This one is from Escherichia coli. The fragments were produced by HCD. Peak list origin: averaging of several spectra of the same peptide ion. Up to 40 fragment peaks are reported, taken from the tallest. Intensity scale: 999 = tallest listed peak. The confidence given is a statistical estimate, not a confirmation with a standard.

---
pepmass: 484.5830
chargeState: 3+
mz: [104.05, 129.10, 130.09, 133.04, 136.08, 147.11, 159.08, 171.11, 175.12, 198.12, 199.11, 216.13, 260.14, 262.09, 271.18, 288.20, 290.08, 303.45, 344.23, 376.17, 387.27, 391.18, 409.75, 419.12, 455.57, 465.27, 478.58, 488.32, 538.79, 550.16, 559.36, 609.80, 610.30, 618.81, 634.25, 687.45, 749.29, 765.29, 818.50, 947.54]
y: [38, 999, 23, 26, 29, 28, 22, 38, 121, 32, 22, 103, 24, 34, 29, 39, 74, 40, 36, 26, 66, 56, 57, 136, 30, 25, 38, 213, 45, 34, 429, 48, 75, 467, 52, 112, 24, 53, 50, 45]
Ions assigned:
175.12  y1
288.20  y2
387.27  y3
488.32  y4
559.36  y5
687.45  y6
344.23  y6(2+)
818.50  y7
409.75  y7(2+)
947.54  y8
538.79  y9(2+)
618.81  y10(2+)
455.57  y11(3+)
216.13  b2
376.17  b3
634.25  b5
765.29  b6
271.18  y2-NH3
465.27  y8-H2O(2+)
609.80  y10-H2O(2+)
610.30  y10-NH3(2+)
198.12  b2-H2O
199.11  b2-NH3
478.58  p-H2O(3+)
260.14  internal MK
262.09  internal C[+57.0215]E-CO
290.08  internal C[+57.0215]E
419.12  internal C[+57.0215]EE
550.16  internal C[+57.0215]EEM
104.05  imm(M)
133.04  imm(C(cam))
Interpretation: SKC[+57.0215]EEMKATVIR
P(correct): 99%
Other candidates: none in contention
Modified residues: carbamidomethylation on C3; Matched intensity: 67%; Bonds covered: 11 of 11